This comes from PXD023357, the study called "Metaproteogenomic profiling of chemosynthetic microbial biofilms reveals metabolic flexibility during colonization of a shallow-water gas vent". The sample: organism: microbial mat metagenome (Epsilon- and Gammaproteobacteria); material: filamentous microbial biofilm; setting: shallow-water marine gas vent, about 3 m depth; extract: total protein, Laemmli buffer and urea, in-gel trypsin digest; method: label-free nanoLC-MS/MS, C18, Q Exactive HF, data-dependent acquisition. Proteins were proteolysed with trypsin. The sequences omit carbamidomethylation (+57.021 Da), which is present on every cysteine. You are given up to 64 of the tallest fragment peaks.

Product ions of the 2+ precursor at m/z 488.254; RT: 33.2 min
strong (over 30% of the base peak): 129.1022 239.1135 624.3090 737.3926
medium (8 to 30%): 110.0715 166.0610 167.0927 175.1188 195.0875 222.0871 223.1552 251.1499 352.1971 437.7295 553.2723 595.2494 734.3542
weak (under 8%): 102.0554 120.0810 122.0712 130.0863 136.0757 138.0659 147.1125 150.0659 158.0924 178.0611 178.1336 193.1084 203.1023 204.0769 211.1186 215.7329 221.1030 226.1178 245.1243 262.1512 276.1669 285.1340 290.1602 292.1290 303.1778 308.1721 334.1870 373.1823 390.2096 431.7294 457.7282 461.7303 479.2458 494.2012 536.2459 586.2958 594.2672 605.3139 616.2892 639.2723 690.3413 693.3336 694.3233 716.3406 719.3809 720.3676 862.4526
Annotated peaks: y_6 = 737.39, b_2 = 239.11, y_5 = 624.31, imm H = 110.07, y_7++ = 437.73, internal HL-CO = 223.16, b_3 = 352.20, internal HL = 251.15, y_4 = 553.27, y_1 = 175.12, a_2 = 211.12, b_2-H2O = 221.10, internal YQ = 292.13, imm Y = 136.08, y_1-NH3 = 158.09, y_6-NH3 = 720.37, y_2-NH3 = 245.12, b_3-H2O = 334.19, y_3 = 390.21, y_3-NH3 = 373.18, b_5 = 586.30, y_2 = 262.15, y_6-H2O = 719.38, y_4-NH3 = 536.25, precursor-H2O++ = 479.25
Leading candidate: THLAYQSR
Est. probability: 99%
PTMs: none | Calculated monoisotopic mass: 974.4934 Da | Intensity explained: 64% | Bonds covered: 7 of 7 | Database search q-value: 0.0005 | Measured neutral mass: 974.493 Da | Residues whose order the peaks leave open: none